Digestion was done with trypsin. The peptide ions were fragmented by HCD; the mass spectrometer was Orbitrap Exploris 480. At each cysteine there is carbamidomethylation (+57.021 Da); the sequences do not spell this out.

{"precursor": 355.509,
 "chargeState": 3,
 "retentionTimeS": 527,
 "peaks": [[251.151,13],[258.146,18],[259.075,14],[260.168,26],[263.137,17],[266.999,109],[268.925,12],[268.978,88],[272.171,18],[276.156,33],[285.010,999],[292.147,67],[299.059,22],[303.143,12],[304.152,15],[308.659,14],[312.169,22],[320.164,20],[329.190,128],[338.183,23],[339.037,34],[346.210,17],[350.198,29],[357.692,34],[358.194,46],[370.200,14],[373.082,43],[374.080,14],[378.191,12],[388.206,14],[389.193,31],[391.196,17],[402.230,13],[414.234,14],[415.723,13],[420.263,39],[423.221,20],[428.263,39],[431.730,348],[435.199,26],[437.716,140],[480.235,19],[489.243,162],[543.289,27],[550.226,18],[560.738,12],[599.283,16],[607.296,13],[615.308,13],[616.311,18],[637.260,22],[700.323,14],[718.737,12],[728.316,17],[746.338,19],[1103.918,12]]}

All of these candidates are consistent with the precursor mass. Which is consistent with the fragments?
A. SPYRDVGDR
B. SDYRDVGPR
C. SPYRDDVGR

B - SDYRDVGPR.

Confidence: confident
Fragment assignments: y2 272.171, y3-NH3 312.169, y3 329.190, y6++ 350.198, y7-NH3++ 423.221, y4 428.263, y7++ 431.730, int(DYR) 435.199, y8-H2O++ 480.235, y8++ 489.243, y5 543.289, int(DYRD) 550.226, b5 637.260